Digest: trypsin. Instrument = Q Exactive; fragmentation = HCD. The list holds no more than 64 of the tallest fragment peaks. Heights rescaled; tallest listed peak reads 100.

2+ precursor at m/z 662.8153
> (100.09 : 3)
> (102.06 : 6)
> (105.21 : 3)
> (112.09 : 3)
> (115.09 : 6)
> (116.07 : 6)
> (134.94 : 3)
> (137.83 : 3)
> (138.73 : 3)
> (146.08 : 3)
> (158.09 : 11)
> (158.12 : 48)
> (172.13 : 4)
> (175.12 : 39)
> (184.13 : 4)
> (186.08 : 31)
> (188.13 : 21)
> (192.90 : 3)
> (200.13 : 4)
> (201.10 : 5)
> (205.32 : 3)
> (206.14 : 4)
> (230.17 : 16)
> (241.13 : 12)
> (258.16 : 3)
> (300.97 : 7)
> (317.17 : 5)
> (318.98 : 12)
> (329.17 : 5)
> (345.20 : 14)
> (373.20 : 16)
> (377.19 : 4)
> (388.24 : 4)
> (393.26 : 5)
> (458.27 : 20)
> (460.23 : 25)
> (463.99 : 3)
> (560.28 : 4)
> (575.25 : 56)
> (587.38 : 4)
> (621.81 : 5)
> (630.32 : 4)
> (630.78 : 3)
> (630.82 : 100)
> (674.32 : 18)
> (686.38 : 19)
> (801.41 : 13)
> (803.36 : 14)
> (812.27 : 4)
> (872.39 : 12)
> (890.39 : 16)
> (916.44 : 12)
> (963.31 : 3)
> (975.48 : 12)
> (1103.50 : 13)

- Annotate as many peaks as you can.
  102.06 → imm E
112.09 → imm R-NH3
158.09 → y1-NH3
175.12 → y1
230.17 → tag ion
258.16 → y2-CH4SO
345.20 → b1
458.27 → y4-CH4SO
460.23 → b2
575.25 → b3
630.82 → prec-CH4SO^2
674.32 → b4
686.38 → y6-CH4SO
801.41 → y7-CH4SO
803.36 → b5
872.39 → b6-H2O
890.39 → b6
916.44 → y8-CH4SO

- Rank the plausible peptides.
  {"[+229.1629]-DDDVESIM[+15.9949]R": "99%"}

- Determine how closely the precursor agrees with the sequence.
  m/z calculated: 662.8162. Resulting error: -1.4 ppm.

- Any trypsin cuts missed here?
  No, none.

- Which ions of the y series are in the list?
  y1.

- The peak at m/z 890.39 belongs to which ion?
  At m/z 890.39 the ion is b6, which denotes the first 6 residues (DDDVES), charge 1+.